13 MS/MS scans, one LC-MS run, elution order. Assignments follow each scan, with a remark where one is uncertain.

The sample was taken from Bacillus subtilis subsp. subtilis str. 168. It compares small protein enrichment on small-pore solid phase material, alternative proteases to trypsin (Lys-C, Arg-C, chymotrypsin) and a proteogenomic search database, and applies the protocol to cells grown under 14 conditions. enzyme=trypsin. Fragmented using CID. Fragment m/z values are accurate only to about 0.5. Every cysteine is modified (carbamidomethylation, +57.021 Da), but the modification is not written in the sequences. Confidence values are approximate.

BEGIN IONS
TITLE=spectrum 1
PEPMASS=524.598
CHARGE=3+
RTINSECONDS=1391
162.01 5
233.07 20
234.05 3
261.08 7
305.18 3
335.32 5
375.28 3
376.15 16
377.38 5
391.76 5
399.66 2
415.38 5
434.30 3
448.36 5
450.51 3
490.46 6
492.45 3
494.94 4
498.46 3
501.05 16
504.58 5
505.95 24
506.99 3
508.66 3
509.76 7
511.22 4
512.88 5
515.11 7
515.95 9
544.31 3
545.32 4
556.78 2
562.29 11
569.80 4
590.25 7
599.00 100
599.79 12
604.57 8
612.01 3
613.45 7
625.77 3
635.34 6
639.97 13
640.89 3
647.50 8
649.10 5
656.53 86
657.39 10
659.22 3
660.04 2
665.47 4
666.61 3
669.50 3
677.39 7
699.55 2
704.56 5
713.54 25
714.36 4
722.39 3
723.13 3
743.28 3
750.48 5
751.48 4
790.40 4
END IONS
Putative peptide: (+26)-AYDHRILDQSAEK
ID confidence: high
Other possibilities: -
Fragment assignments: 233.07 = a(2), 261.08 = b(2), 376.15 = b(3), 434.30 = y(4), 505.95 = b(8)^2+, 544.31 = y(5)-18, 562.29 = y(5), 569.80 = b(9)^2+, 599.00 = y(10)^2+, 604.57 = b(10)-18^2+, 639.97 = b(11)-18^2+, 647.50 = y(11)-18^2+, 656.53 = y(11)^2+, 677.39 = y(6), 713.54 = b(12)^2+, 790.40 = y(7)

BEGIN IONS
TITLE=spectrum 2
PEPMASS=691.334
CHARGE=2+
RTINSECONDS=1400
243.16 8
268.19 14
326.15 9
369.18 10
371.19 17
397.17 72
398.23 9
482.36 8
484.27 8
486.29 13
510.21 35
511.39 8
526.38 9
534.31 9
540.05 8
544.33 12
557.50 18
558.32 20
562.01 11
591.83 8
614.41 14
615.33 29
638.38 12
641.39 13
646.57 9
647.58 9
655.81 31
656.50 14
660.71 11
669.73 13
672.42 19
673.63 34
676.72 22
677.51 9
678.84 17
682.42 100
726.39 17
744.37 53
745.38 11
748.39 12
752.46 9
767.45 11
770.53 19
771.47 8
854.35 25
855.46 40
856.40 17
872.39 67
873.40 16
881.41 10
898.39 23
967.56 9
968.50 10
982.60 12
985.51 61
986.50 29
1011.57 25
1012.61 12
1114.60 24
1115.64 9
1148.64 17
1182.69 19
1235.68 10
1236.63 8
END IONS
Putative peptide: (+26)-AGLELQEEDHSK
ID confidence: high
Other possibilities: -
Fragment assignments: 268.19 = b(3), 369.18 = a(4), 371.19 = y(3), 397.17 = b(4), 398.23 = b(4) 13C, 482.36 = a(5), 484.27 = y(8)-18^2+, 486.29 = y(4), 510.21 = b(5), 511.39 = b(5) 13C, 614.41 = y(10)^2+, 615.33 = y(5), 638.38 = b(6), 682.42 = parent-18^2+, 726.39 = y(6)-18, 744.37 = y(6), 745.38 = y(6) 13C, 767.45 = b(7), 872.39 = y(7), 873.40 = y(7) 13C, 967.56 = y(8)-18, 968.50 = y(8)-17, 985.51 = y(8), 986.50 = y(8) 13C, 1011.57 = b(9), 1012.61 = b(9) 13C, 1114.60 = y(9), 1115.64 = y(9) 13C, 1148.64 = b(10), 1235.68 = b(11), 1236.63 = b(11) 13C

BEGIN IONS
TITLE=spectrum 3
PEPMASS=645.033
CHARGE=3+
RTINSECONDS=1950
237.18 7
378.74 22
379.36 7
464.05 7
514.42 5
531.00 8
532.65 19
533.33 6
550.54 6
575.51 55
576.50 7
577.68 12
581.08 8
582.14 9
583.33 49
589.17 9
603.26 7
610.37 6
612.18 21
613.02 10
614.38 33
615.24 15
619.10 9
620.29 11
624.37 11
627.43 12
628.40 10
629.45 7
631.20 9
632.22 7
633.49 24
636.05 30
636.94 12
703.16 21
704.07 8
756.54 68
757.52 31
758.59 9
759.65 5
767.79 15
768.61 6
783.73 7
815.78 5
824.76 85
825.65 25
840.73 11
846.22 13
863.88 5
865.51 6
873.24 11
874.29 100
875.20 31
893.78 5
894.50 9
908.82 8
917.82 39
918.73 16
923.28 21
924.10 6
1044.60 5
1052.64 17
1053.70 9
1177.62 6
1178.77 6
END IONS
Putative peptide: VSVNEELVHGIPGSRVLK
ID confidence: very high
Other possibilities: -
Fragment assignments: 378.74 = y(7)^2+, 464.05 = y(9)^2+, 532.65 = y(10)^2+ or b(10)^2+, 582.14 = y(11)^2+, 583.33 = y(16)^3+, 589.17 = b(11)^2+, 612.18 = y(17)^3+, 703.16 = y(13)^2+, 756.54 = y(7), 757.52 = y(7) 13C, 767.79 = y(14)^2+, 824.76 = y(15)^2+, 874.29 = y(16)^2+, 917.82 = y(17)^2+, 1177.62 = b(11)

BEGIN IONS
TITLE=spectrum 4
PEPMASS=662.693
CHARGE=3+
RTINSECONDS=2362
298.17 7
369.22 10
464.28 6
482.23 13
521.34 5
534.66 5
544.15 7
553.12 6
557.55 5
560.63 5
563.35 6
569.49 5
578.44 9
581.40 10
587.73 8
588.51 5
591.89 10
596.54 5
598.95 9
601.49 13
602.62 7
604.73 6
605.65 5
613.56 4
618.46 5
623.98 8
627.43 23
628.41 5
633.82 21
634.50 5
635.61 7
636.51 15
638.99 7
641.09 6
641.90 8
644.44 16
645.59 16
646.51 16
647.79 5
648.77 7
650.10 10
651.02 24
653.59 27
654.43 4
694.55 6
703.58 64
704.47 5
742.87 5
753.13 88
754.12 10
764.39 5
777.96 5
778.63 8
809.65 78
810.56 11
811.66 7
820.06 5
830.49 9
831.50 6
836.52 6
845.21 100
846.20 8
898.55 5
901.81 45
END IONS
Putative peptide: SPIALVNSVNPYRIEGQ(deam)K
ID confidence: low
Other possibilities: SPIALVNSVN(deam)PYRIEGQK (very low); SPIALVN(deam)SVNPYRIEGQK (very low)
The site of the modification is ambiguous.
Fragment assignments (best match): 298.17 = b(3), 369.22 = b(4), 464.28 = b(5)-18, 482.23 = b(5), 563.35 = b(6)-18, 581.40 = b(6), 601.49 = y(16)^3+, 633.82 = y(17)^3+, 703.58 = y(12)^2+, 753.13 = y(13)^2+, 764.39 = b(8)-18, 809.65 = y(14)^2+, 845.21 = y(15)^2+, 901.81 = y(16)^2+

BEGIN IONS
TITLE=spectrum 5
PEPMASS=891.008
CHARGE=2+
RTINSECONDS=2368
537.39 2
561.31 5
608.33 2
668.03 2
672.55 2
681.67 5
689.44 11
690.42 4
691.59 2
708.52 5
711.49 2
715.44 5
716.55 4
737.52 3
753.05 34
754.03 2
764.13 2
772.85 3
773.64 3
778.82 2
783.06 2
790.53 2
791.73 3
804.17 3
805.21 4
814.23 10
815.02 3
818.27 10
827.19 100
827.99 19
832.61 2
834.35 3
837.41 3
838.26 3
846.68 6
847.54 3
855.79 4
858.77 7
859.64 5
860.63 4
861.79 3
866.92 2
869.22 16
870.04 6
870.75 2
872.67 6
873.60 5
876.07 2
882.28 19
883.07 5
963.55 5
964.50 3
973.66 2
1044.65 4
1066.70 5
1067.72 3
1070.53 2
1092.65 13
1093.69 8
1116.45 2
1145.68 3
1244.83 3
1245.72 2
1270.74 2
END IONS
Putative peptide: (+26)-AGLIRVTPEELRAMAK
ID confidence: moderate
Other possibilities: -
Fragment assignments: 537.39 = b(5), 689.44 = y(6), 690.42 = y(6) 13C, 737.52 = b(7), 814.23 = y(14)^2+, 818.27 = y(7), 882.28 = parent-18^2+, 963.55 = b(9), 964.50 = b(9) 13C, 1044.65 = y(9), 1092.65 = b(10), 1093.69 = b(10) 13C, 1145.68 = y(10)

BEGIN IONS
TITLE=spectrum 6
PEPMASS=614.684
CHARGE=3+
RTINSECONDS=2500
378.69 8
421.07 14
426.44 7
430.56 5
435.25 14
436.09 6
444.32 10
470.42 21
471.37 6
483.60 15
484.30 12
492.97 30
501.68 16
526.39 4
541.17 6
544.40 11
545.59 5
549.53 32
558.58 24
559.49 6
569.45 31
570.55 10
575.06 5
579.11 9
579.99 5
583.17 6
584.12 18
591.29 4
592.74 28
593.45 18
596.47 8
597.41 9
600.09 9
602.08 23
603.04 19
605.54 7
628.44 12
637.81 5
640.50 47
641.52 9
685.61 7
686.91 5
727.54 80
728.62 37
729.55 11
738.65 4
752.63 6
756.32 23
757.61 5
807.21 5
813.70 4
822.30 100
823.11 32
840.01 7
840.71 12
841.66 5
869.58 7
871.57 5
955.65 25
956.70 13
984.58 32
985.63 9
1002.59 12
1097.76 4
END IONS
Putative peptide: ETATRNTLDISAVPILK
ID confidence: high
Other possibilities: -
Fragment assignments: 421.07 = y(8)^2+, 435.25 = b(8)-18^2+, 444.32 = b(8)^2+, 470.42 = y(4), 471.37 = y(4) 13C, 492.97 = b(9)-18^2+, 501.68 = b(9)^2+, 549.53 = b(10)-18^2+, 558.58 = b(10)^2+, 569.45 = y(5), 570.55 = y(5) 13C, 602.08 = b(11)^2+, 628.44 = b(12)-18^2+, 640.50 = y(6), 641.52 = y(6) 13C, 686.91 = b(13)^2+, 727.54 = y(7), 728.62 = y(7) 13C, 840.71 = y(8), 841.66 = y(8) 13C, 869.58 = b(8)-18, 955.65 = y(9), 956.70 = y(9) 13C, 984.58 = b(9)-18, 985.63 = b(9)-18 13C, 1002.59 = b(9)

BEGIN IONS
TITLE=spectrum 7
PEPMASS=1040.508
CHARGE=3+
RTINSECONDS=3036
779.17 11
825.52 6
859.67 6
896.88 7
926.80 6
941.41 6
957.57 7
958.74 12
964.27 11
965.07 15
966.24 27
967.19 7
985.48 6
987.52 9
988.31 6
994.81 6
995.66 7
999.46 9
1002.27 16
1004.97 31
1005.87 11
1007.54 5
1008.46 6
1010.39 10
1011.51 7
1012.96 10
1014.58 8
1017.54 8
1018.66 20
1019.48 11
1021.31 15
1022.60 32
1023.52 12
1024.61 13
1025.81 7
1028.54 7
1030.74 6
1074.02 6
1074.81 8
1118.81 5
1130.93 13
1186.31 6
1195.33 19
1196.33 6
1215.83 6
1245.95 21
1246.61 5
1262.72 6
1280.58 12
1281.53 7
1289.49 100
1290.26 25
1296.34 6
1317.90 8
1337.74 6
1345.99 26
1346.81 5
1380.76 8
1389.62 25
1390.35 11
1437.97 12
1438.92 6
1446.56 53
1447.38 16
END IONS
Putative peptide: NLNSISTEITDMQDRLN(deam)TIENRYYSK
ID confidence: very low
Other possibilities: NLNSISTEITDMQ(deam)DRLNTIENRYYSK (very low); NLNSISTEITDMQDRLNTIEN(deam)RYYSK (very low); NLN(deam)SISTEITDMQDRLNTIENRYYSK (very low)
Fragment assignments (best match): 941.41 = y(7)-18, 965.07 = b(17)-18^2+ or y(24)^3+, 1130.93 = y(18)^2+, 1245.95 = y(20)^2+, 1280.58 = b(22)^2+ or y(21)-18^2+, 1289.49 = y(21)^2+, 1389.62 = y(23)^2+, 1446.56 = y(24)^2+

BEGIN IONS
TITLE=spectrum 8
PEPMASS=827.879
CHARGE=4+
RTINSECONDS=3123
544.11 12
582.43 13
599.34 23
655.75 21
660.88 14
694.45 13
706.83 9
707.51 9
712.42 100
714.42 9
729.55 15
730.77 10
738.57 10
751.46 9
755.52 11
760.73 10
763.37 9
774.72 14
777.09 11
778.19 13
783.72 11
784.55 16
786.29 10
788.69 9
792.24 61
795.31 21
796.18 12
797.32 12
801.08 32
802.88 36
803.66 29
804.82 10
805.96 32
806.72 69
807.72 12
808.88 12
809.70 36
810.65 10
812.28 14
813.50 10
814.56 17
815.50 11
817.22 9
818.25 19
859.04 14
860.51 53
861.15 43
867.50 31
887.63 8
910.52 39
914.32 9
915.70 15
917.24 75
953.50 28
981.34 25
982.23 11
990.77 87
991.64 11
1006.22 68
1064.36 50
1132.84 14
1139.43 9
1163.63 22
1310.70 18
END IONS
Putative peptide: EYGTEEGCRVFFIDGSNDVNTYIHDLEK with an M+1 precursor
ID confidence: very high
Other possibilities: -
Fragment assignments: 660.88 = y(17)^3+, 738.57 = b(12)^2+, 802.88 = y(14)^2+, 860.51 = y(15)^2+, 867.50 = y(22)^3+, 910.52 = y(23)^3+, 917.24 = y(16)^2+ or y(7), 990.77 = y(17)^2+, 1006.22 = y(26)^3+, 1064.36 = y(18)^2+ or b(9)-18

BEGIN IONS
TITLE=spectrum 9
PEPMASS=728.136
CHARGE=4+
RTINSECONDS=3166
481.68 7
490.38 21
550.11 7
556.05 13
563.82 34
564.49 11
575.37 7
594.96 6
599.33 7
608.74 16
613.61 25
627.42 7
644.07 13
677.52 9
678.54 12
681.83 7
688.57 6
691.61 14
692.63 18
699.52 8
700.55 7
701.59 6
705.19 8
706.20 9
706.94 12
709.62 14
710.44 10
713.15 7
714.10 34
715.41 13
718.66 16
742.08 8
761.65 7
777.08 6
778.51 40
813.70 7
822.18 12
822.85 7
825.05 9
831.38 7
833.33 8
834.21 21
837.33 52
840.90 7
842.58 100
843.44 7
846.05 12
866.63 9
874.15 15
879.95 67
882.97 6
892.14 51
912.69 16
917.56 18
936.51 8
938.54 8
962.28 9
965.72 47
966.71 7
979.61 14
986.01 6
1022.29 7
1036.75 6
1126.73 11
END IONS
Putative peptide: TGLQARPAALFVQEANRFTSDVFLEK with an M+1 precursor
ID confidence: high
Other possibilities: -
Fragment assignments: 490.38 = b(10)^2+, 563.82 = b(11)^2+, 613.61 = b(12)^2+, 627.42 = b(6), 677.52 = b(13)^2+, 678.54 = y(11)^2+, 691.61 = b(19)^3+, 714.10 = y(12)^2+, 742.08 = b(14)^2+, 778.51 = y(13)^2+, 837.33 = y(7), 842.58 = y(14)^2+, 866.63 = b(9), 879.95 = y(23)^3+, 892.14 = y(15)^2+, 912.69 = b(17)^2+, 938.54 = y(8), 965.72 = y(16)^2+, 979.61 = b(10), 986.01 = b(18)^2+, 1022.29 = y(17)^2+, 1036.75 = b(19)^2+, 1126.73 = b(11)

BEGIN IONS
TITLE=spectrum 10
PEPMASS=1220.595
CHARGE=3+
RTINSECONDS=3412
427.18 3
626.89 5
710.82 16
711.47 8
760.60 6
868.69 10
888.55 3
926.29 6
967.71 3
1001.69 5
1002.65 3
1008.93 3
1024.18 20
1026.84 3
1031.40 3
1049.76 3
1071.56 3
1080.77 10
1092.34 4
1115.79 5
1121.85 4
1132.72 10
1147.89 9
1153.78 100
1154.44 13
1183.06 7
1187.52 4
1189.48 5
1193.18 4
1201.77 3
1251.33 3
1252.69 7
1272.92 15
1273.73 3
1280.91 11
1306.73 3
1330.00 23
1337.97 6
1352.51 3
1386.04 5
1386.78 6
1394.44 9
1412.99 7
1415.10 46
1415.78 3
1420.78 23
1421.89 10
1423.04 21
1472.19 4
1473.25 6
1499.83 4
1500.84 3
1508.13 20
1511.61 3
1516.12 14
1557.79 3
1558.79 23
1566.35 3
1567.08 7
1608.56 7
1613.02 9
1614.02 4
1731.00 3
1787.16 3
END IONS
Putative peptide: ISPM(ox)VTWGINPGMVLPVDSEVPAPESFSAEDDKK with an M+1 precursor
ID confidence: high
Other possibilities: -
Fragment assignments: 626.89 = y(11)^2+, 710.82 = y(13)^2+, 760.60 = y(14)^2+, 868.69 = y(16)^2+, 888.55 = b(8), 926.29 = y(17)^2+, 1001.69 = b(9), 1002.65 = b(9) 13C, 1024.18 = y(19)^2+, 1080.77 = y(20)^2+, 1115.79 = b(10), 1147.89 = y(32)-18^3+, 1153.78 = y(32)^3+, 1272.92 = y(24)^2+, 1306.73 = y(12)-17, 1330.00 = y(25)^2+, 1415.10 = y(27)^2+, 1420.78 = y(13), 1421.89 = y(13) 13C, 1499.83 = b(14), 1500.84 = b(14) 13C, 1508.13 = y(28)^2+, 1613.02 = b(15), 1614.02 = b(15) 13C

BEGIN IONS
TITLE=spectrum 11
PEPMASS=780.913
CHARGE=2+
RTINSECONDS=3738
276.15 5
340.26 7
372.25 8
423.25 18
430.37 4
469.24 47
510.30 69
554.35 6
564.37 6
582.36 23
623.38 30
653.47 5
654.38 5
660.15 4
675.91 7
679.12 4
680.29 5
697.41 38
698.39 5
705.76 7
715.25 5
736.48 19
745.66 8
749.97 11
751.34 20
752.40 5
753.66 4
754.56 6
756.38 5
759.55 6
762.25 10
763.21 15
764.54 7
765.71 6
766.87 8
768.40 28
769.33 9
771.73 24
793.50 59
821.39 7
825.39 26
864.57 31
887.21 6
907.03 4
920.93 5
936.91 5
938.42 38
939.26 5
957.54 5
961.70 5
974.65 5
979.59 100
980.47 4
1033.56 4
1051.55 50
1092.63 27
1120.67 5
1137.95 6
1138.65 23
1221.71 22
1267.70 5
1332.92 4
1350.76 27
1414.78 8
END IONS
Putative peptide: (+26)-ALEEIDAGLLSFEK
ID confidence: high
Other possibilities: -
Fragment assignments: 276.15 = y(2), 340.26 = b(3), 423.25 = y(3), 469.24 = b(4), 510.30 = y(4), 554.35 = a(5), 564.37 = b(5)-18, 582.36 = b(5), 623.38 = y(5), 675.91 = y(12)^2+, 697.41 = b(6), 698.39 = b(6) 13C, 736.48 = y(6), 768.40 = b(7), 769.33 = b(7) 13C, 771.73 = parent-18^2+, 793.50 = y(7), 825.39 = b(8), 864.57 = y(8), 938.42 = b(9), 939.26 = b(9) 13C, 979.59 = y(9), 980.47 = y(9) 13C, 1033.56 = b(10)-18, 1051.55 = b(10), 1092.63 = y(10), 1120.67 = b(11)-18, 1138.65 = b(11), 1221.71 = y(11), 1267.70 = b(12)-18, 1350.76 = y(12), 1414.78 = b(13)

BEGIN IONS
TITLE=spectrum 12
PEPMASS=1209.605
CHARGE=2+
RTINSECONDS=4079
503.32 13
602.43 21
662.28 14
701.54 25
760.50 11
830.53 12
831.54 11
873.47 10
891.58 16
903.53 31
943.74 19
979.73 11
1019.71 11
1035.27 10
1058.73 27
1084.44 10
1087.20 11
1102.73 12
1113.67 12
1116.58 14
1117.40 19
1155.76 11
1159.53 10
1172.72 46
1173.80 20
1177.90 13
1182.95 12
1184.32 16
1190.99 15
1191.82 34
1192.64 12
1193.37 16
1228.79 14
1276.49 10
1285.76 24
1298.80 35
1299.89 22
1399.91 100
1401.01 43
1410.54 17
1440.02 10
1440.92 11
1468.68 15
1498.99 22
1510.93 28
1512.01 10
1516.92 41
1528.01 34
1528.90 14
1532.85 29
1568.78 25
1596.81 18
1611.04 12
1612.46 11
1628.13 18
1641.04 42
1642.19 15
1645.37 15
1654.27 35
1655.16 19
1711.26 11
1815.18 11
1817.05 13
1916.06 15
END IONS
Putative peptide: EADFSDILQNLNDLEVVQEVK
ID confidence: very high
Other possibilities: -
Fragment assignments: 503.32 = y(4), 602.43 = y(5), 701.54 = y(6), 760.50 = b(7)-18, 830.53 = y(7), 873.47 = b(8)-18, 891.58 = b(8), 943.74 = y(8), 1019.71 = b(9), 1058.73 = y(9), 1116.58 = b(10)-17, 1155.76 = y(10)-17, 1172.72 = y(10), 1173.80 = y(10) 13C, 1228.79 = b(11)-18, 1285.76 = y(11), 1399.91 = y(12), 1401.01 = y(12) 13C, 1510.93 = y(13)-17, 1512.01 = y(13)-17 13C, 1528.01 = y(13), 1528.90 = y(13) 13C, 1641.04 = y(14), 1642.19 = y(14) 13C, 1817.05 = b(16), 1916.06 = b(17)

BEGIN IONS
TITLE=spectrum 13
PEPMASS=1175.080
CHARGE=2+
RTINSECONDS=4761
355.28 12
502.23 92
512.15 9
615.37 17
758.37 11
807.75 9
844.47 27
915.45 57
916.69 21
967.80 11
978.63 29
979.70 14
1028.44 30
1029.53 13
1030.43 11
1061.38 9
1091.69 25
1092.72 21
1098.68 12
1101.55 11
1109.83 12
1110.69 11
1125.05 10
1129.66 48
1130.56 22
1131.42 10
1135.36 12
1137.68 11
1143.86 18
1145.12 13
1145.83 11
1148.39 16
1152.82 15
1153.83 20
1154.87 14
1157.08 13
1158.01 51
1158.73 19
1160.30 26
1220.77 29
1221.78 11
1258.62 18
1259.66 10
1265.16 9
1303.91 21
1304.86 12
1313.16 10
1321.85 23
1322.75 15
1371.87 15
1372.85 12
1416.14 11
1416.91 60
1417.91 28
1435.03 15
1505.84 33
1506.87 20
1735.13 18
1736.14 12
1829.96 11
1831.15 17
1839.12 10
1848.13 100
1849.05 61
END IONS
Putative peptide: (+26)-NLEEPQQLLETLADNLPEQE
ID confidence: very low
Other possibilities: -
Fragment assignments: 355.28 = a(3), 502.23 = y(4), 512.15 = b(4), 615.37 = y(5), 844.47 = y(7), 915.45 = y(8), 978.63 = b(8), 979.70 = b(8) 13C, 1028.44 = y(9), 1029.53 = y(9) 13C, 1091.69 = b(9), 1092.72 = b(9) 13C, 1129.66 = y(10), 1130.56 = y(10) 13C, 1220.77 = b(10), 1221.78 = b(10) 13C, 1258.62 = y(11), 1259.66 = y(11) 13C, 1321.85 = b(11), 1322.75 = b(11) 13C, 1371.87 = y(12), 1372.85 = y(12) 13C, 1416.91 = b(12)-18, 1417.91 = b(12)-18 13C, 1435.03 = b(12), 1505.84 = b(13), 1506.87 = b(13) 13C, 1735.13 = b(15), 1736.14 = b(15) 13C, 1829.96 = b(16)-18, 1831.15 = b(16)-17, 1848.13 = b(16), 1849.05 = b(16) 13C